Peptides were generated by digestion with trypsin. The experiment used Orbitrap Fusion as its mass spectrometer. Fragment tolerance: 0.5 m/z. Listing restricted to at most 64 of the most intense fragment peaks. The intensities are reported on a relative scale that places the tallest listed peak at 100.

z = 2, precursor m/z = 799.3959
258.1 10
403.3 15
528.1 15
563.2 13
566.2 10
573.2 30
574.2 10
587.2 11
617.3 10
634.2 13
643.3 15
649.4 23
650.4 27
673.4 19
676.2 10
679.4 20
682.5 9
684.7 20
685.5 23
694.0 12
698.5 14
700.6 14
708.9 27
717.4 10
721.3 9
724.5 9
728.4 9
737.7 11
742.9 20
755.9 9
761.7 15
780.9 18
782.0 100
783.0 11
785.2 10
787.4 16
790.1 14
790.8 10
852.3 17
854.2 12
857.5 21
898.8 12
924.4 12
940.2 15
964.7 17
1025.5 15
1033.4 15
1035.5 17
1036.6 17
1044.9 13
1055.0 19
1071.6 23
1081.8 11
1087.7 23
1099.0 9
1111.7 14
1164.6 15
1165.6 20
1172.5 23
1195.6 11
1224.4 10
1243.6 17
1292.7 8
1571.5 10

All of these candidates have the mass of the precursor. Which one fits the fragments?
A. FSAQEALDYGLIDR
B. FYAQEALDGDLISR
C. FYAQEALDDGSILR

Option A, FSAQEALDYGLIDR.

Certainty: 99%
Assignments: 403.3 is y3, 563.2 is b5, 573.2 is y5, 574.2 is y5 M+1, 617.3 is b6-NH3, 634.2 is b6, 682.5 is y12++, 964.7 is y8, 1025.5 is b9, 1035.5 is y9, 1164.6 is y10, 1195.6 is b11, 1292.7 is y11